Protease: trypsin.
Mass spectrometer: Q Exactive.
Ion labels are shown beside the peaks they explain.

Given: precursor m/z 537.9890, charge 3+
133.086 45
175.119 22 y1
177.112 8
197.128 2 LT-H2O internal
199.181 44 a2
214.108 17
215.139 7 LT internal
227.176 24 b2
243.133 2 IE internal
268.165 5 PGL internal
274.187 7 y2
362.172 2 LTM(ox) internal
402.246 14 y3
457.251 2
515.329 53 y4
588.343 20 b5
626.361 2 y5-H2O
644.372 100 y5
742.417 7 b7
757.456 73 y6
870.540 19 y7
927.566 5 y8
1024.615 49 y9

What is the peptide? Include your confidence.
{"LLLTM(ox)PGLIELQVR": 0.99}